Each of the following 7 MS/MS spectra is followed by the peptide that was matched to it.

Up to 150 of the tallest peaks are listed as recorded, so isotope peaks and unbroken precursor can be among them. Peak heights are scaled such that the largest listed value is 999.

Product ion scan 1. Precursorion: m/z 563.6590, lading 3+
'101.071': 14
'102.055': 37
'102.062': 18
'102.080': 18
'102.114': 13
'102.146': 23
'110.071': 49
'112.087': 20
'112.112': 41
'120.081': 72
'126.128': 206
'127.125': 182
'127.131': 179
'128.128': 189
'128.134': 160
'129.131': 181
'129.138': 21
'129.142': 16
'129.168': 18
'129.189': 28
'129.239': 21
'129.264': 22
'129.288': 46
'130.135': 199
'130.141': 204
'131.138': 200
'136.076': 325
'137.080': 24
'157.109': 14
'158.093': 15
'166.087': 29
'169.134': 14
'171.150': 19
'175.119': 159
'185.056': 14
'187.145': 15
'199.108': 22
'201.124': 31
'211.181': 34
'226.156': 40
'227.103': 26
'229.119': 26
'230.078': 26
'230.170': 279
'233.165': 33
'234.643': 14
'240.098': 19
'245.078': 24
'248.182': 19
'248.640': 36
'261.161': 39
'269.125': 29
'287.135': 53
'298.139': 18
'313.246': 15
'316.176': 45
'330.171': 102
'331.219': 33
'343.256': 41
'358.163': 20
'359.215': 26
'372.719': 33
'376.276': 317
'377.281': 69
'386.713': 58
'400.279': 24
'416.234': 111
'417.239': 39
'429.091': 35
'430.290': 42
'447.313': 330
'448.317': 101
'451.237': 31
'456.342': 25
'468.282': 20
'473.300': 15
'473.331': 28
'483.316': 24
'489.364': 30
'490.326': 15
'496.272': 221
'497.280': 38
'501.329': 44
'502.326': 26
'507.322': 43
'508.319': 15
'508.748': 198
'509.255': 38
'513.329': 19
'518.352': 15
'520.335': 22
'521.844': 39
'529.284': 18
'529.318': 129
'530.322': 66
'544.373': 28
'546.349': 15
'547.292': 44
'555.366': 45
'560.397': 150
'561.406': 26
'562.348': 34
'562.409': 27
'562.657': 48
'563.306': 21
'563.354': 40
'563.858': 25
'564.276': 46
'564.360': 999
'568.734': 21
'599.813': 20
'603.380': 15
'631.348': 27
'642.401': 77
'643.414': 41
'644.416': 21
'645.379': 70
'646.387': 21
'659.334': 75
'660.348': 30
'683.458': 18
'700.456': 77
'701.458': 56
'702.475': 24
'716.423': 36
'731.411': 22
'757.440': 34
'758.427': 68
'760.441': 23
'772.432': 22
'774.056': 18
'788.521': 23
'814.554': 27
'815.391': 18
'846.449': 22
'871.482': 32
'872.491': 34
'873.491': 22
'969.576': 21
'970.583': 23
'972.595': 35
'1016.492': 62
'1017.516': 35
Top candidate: [+229.1629]-EHYLEDILAK[+229.1629] [high]
Matched peaks:
447.313: y(2)
136.076: Y immonium
376.276: y(1)
230.170: intact tag
496.272: b(2)
126.128: tag reporter
130.141: tag reporter
131.138: tag reporter
130.135: tag reporter
508.748: b(6)++
128.128: tag reporter
127.125: tag reporter
129.131: tag reporter
127.131: tag reporter
128.134: tag reporter
560.397: y(3)
330.171: b(3)++
448.317: y(2) isotope
659.334: b(3)
377.281: y(1) isotope
1016.492: b(6)
386.713: b(4)++
110.071: H immonium
430.290: y(2)-NH3
497.280: b(2) isotope
509.255: b(6)++ isotope
102.055: E immonium
248.640: b(2)++
331.219: a(1)
201.124: int(DI-CO)
451.237: b(5)++
359.215: b(1)
229.119: int(DI)
137.080: Y immonium isotope
245.078: int(ED)
129.138: tag reporter
468.282: a(2)
358.163: int(LED)
129.142: tag reporter

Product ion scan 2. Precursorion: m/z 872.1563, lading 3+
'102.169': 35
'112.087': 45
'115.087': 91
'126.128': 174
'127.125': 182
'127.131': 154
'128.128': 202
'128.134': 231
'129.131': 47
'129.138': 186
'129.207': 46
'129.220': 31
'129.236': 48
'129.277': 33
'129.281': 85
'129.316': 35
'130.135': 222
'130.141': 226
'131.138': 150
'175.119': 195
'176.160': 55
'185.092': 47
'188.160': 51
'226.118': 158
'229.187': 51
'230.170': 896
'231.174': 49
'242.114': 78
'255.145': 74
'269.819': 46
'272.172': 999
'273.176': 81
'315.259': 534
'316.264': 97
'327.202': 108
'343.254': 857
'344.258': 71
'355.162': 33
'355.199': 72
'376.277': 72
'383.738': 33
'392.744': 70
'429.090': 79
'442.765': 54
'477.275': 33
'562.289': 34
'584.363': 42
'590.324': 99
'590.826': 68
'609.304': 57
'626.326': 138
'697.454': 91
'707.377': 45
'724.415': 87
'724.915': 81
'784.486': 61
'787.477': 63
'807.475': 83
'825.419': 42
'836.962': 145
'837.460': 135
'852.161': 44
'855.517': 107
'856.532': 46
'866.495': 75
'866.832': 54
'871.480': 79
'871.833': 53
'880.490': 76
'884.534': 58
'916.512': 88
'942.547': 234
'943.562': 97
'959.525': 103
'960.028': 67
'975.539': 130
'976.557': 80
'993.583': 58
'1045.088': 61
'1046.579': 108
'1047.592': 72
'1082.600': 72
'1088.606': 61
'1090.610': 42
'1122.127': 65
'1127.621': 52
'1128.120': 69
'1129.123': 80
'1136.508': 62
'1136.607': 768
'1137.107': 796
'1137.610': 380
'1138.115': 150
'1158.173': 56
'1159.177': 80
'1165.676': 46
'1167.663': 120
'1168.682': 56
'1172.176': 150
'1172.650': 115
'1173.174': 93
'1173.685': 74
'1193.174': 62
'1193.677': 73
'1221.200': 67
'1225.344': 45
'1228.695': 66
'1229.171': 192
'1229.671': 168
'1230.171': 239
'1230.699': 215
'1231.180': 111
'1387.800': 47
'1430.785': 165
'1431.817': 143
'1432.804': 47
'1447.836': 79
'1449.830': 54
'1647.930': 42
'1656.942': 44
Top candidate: [+229.1629]-LPSGLSASPQPSSIAPLRPQEPR [fairly high]
Matched peaks:
272.172: y(2)
230.170: intact tag
343.254: b(1)
1137.107: y(22)++ isotope
1136.607: y(22)++
315.259: a(1)
1137.610: y(22)++ 2nd isotope
942.547: b(8)
128.134: tag reporter
130.141: tag reporter
130.135: tag reporter
128.128: tag reporter
175.119: y(1)
129.138: tag reporter
127.125: tag reporter
126.128: tag reporter
1430.785: y(13)-NH3
226.118: int(PQ)
127.131: tag reporter
1138.115: y(22)++ 3rd isotope
131.138: tag reporter
836.962: y(15)++
626.326: y(5)
837.460: y(15)++ isotope
975.539: y(8)-NH3
1167.663: b(10)
1046.579: y(9)-NH3
855.517: b(7)
959.525: y(18)++
316.264: a(1) isotope
697.454: b(5)
724.415: y(13)++
724.915: y(13)++ isotope
273.176: y(2) isotope
242.114: int(PSG)
880.490: y(16)++
866.495: precursor-NH3+++
255.145: y(2)-NH3
355.199: int(PSGL)
344.258: b(1) isotope
1128.120: y(22)-H2O++ isotope
960.028: y(18)++ isotope
784.486: b(6)
609.304: y(5)-NH3
866.832: precursor-NH3+++ isotope
1127.621: y(22)-H2O++
231.174: intact tag isotope
185.092: int(PS)
129.131: tag reporter
112.087: R-NH3 immonium
584.363: b(4)
355.162: int(PQE)

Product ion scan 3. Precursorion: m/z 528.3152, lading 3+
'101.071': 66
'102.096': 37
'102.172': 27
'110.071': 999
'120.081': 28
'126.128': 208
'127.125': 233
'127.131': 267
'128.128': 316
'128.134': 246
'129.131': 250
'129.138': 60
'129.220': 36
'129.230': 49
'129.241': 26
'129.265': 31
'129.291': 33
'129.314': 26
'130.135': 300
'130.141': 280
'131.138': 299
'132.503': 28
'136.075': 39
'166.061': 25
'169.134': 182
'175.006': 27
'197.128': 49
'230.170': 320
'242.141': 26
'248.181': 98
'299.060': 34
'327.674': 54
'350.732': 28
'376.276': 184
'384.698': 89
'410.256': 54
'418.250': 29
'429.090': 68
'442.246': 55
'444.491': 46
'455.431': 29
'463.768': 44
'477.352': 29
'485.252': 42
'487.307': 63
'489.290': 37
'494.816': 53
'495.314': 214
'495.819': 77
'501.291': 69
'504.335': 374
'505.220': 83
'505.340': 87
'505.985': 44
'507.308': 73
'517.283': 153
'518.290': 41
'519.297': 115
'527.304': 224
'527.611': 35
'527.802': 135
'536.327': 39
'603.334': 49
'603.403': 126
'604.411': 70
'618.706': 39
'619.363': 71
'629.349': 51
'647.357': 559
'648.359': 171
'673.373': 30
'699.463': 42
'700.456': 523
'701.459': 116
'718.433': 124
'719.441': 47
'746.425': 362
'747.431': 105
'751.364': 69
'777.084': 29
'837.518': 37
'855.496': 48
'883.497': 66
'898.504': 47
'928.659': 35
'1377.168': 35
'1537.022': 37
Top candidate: [+229.1629]-STTQVHPVQK[+229.1629] [high]
Matched peaks:
110.071: H immonium
647.357: b(4)
700.456: y(4)
504.335: y(2)
746.425: b(5)
230.170: intact tag
128.128: tag reporter
130.135: tag reporter
131.138: tag reporter
130.141: tag reporter
127.131: tag reporter
129.131: tag reporter
128.134: tag reporter
127.125: tag reporter
126.128: tag reporter
376.276: y(1)
169.134: int(PV-CO)
648.359: b(4) isotope
603.403: y(3)
718.433: a(5)
701.459: y(4) isotope
519.297: b(3)
747.431: b(5) isotope
505.340: y(2) isotope
619.363: a(4)
604.411: y(3) isotope
501.291: b(3)-H2O
101.071: Q immonium
487.307: y(2)-NH3
129.138: tag reporter
442.246: b(6)++
629.349: b(4)-H2O
197.128: int(PV)
719.441: a(5) isotope
837.518: y(5)
418.250: b(2)
350.732: y(4)++

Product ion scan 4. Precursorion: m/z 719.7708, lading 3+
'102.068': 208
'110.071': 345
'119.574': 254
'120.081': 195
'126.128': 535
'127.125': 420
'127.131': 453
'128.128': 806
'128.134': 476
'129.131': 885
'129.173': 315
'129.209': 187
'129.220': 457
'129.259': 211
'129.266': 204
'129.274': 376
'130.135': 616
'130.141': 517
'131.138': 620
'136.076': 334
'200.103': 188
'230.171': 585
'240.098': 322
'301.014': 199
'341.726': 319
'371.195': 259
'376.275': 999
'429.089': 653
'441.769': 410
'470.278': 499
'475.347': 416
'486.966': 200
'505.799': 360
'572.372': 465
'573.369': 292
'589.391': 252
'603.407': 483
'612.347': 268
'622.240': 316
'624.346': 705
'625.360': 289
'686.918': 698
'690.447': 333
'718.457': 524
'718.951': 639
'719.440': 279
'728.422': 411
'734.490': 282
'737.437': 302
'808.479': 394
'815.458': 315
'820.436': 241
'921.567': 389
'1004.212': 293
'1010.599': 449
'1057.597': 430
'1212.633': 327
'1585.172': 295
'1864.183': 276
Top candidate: [+229.1629]-ALPTAQAGALLLALPPASPR [fairly high]
Matched peaks:
129.131: tag reporter
128.128: tag reporter
624.346: y(6)
131.138: tag reporter
130.135: tag reporter
126.128: tag reporter
130.141: tag reporter
128.134: tag reporter
127.131: tag reporter
1010.599: b(9)
127.125: tag reporter
808.479: y(8)
921.567: y(9)
737.437: y(7)

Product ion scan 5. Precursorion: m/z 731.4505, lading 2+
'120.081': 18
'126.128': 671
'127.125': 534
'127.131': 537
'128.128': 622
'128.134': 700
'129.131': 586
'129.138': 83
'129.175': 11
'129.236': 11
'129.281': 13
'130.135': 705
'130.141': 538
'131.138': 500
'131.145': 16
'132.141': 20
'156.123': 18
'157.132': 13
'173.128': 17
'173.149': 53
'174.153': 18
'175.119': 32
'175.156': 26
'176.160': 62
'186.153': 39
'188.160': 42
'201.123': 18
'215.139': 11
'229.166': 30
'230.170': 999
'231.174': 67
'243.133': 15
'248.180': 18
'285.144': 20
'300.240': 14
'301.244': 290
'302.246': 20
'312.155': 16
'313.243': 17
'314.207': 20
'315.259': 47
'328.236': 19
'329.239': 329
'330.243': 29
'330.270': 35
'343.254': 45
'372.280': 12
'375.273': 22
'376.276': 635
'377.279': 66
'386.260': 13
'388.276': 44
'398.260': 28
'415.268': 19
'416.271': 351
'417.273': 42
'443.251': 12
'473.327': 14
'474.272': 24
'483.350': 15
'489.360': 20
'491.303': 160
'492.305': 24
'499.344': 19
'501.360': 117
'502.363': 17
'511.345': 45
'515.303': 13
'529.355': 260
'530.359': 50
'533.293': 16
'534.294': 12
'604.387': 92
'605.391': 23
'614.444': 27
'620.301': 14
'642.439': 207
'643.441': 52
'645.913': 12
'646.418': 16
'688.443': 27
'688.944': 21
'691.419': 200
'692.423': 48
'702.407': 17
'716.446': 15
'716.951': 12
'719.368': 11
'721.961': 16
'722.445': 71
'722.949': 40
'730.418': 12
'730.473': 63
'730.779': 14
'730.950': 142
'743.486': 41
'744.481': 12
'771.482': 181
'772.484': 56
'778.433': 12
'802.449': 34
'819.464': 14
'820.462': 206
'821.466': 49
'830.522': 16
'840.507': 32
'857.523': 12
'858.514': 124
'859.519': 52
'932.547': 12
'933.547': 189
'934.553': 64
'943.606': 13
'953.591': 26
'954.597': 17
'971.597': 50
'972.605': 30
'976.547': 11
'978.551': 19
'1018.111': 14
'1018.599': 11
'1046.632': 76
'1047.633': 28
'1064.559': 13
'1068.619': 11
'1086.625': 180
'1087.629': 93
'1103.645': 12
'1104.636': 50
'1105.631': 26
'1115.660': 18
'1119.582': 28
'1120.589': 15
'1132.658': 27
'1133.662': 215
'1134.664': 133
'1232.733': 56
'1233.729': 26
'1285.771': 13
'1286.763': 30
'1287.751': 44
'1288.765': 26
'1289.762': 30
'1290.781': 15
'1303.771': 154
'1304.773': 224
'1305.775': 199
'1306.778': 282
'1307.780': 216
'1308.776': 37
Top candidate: [+229.1629]-VSILESLDK[+229.1629] [high]
Matched peaks:
230.170: intact tag
130.135: tag reporter
128.134: tag reporter
126.128: tag reporter
376.276: y(1)
128.128: tag reporter
129.131: tag reporter
130.141: tag reporter
127.131: tag reporter
127.125: tag reporter
131.138: tag reporter
416.271: b(2)
329.239: b(1)
301.244: a(1)
529.355: b(3)
1133.662: y(8)
642.439: b(4)
820.462: y(5)
691.419: y(4)
933.547: y(6)
771.482: b(5)
1086.625: b(8)
491.303: y(2)
1134.664: y(8) isotope
858.514: b(6)
501.360: a(3)
1087.629: b(8) isotope
604.387: y(3)
129.138: tag reporter
1046.632: y(7)
722.445: precursor-H2O++
231.174: intact tag isotope
377.279: y(1) isotope
934.553: y(6) isotope
772.484: b(5) isotope
643.441: b(4) isotope
859.519: b(6) isotope
530.359: b(3) isotope
971.597: b(7)
821.466: y(5) isotope
692.423: y(4) isotope
511.345: b(3)-H2O
388.276: a(2)
417.273: b(2) isotope
743.486: a(5)
722.949: precursor-H2O++ isotope
802.449: y(5)-H2O
840.507: b(6)-H2O
972.605: b(7) isotope
330.243: b(1) isotope
398.260: b(2)-H2O
1047.633: y(7) isotope
614.444: a(4)
953.591: b(7)-H2O
474.272: y(2)-NH3
492.305: y(2) isotope
605.391: y(3) isotope
302.246: a(1) isotope
314.207: int(SIL)
132.141: tag reporter isotope
201.123: int(SI)
1115.660: y(8)-H2O
173.128: int(SI-CO)
502.363: a(3) isotope
954.597: b(7)-H2O isotope
131.145: tag reporter
830.522: a(6)
243.133: int(LE)
515.303: y(7)-NH3++
943.606: a(7)
443.251: int(SILE)
215.139: int(LE-CO)
1068.619: b(8)-H2O

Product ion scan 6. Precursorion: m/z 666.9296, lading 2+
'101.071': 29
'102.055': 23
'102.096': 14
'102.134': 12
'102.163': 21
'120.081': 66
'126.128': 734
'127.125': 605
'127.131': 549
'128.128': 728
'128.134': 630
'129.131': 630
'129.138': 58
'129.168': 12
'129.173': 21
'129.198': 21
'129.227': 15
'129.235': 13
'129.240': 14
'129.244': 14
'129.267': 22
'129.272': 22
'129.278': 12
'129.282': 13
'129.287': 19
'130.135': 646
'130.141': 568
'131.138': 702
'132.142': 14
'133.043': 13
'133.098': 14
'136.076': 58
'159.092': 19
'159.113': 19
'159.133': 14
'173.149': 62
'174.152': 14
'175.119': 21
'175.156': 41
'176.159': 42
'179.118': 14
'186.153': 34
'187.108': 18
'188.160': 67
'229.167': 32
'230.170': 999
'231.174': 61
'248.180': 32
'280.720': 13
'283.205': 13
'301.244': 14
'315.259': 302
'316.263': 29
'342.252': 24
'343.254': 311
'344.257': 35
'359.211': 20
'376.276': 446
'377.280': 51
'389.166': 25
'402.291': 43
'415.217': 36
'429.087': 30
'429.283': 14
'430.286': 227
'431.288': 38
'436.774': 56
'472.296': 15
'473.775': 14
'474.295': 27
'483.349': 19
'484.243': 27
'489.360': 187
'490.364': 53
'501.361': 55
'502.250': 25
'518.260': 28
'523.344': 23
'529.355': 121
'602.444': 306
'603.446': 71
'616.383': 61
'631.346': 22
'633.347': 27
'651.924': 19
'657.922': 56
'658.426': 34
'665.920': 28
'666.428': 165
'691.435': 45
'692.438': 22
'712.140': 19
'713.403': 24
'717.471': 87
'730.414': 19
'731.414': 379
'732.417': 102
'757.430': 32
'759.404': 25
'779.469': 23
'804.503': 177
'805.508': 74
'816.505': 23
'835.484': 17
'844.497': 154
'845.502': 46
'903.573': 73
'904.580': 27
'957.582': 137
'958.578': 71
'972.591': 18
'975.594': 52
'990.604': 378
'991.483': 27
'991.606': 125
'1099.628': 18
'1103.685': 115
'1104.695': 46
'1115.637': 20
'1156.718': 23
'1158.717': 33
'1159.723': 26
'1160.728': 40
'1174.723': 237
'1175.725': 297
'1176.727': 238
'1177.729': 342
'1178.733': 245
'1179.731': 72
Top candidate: [+229.1629]-ISVSDLLK[+229.1629] [high]
Matched peaks:
230.170: intact tag
126.128: tag reporter
128.128: tag reporter
131.138: tag reporter
130.135: tag reporter
128.134: tag reporter
129.131: tag reporter
127.125: tag reporter
130.141: tag reporter
127.131: tag reporter
376.276: y(1)
731.414: b(5)
990.604: y(7)
343.254: b(1)
602.444: y(3)
315.259: a(1)
430.286: b(2)
489.360: y(2)
804.503: y(5)
844.497: b(6)
957.582: b(7)
991.606: y(7) isotope
529.355: b(3)
732.417: b(5) isotope
717.471: y(4)
805.508: y(5) isotope
903.573: y(6)
603.446: y(3) isotope
958.578: b(7) isotope
616.383: b(4)
231.174: intact tag isotope
129.138: tag reporter
657.922: precursor-H2O++
501.361: a(3)
490.364: y(2) isotope
377.280: y(1) isotope
845.502: b(6) isotope
402.291: a(2)
431.288: b(2) isotope
415.217: int(VSDL)
344.257: b(1) isotope
658.426: precursor-H2O++ isotope
316.263: a(1) isotope
904.580: y(6) isotope
389.166: int(SVSD)
713.403: b(5)-H2O
816.505: a(6)
159.113: int(SV-CO)
187.108: int(SV)
972.591: y(7)-H2O
132.142: tag reporter isotope

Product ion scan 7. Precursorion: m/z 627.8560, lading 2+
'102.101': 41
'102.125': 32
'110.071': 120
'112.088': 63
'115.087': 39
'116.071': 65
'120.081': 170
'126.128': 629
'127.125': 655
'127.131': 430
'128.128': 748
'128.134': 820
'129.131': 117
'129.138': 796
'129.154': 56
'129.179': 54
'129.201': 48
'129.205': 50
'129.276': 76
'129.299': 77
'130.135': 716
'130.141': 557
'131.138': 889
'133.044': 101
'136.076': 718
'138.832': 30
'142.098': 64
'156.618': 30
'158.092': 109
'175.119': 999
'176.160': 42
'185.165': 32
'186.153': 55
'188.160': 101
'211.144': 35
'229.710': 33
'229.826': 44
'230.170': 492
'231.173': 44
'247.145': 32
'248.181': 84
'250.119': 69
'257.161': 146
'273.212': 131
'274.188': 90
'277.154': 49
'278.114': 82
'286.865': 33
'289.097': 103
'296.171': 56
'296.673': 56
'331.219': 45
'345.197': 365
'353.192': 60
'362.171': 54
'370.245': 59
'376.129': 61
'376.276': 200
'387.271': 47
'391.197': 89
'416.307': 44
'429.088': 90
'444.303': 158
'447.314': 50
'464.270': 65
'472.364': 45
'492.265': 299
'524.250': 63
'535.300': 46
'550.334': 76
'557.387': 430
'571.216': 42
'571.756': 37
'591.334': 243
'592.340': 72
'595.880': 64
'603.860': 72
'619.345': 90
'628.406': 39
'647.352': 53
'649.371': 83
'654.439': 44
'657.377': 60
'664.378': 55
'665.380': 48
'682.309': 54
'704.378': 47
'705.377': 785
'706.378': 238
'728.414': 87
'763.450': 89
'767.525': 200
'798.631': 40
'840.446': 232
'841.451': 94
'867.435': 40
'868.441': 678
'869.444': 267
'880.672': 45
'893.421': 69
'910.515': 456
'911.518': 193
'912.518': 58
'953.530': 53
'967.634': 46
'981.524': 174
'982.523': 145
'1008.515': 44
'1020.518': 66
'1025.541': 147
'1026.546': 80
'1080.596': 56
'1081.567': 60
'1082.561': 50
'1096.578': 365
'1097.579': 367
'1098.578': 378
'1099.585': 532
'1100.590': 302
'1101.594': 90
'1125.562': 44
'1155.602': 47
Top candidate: [+229.1629]-DFVNYLVR [high]
Matched peaks:
175.119: y(1)
131.138: tag reporter
128.134: tag reporter
129.138: tag reporter
705.377: b(4)
128.128: tag reporter
136.076: Y immonium
130.135: tag reporter
868.441: b(5)
127.125: tag reporter
126.128: tag reporter
130.141: tag reporter
230.170: intact tag
910.515: y(7)
127.131: tag reporter
345.197: b(1)
492.265: b(2)
869.444: b(5) isotope
591.334: b(3)
706.378: b(4) isotope
840.446: a(5)
911.518: y(7) isotope
981.524: b(6)
120.081: F immonium
257.161: y(2)-NH3
982.523: b(6) isotope
129.131: tag reporter
158.092: y(1)-NH3
841.451: a(5) isotope
274.188: y(2)
619.345: precursor-NH3++
763.450: y(6)
391.197: int(NYL)
278.114: int(NY)
550.334: y(4)
592.340: b(3) isotope
250.119: int(NY-CO)
464.270: a(2)
524.250: int(FVNY)
112.088: R-NH3 immonium
370.245: y(3)-NH3
912.518: y(7) 2nd isotope
1080.596: b(7)
664.378: y(5)
647.352: y(5)-NH3
953.530: a(6)
277.154: int(YL)
665.380: y(5) isotope
387.271: y(3)
231.173: intact tag isotope
247.145: int(FV)

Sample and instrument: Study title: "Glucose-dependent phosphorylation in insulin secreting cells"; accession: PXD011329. Sample source (organism): Rattus norvegicus. Proteolytic enzyme: trypsin. Mass spectrometer: LTQ Orbitrap Elite.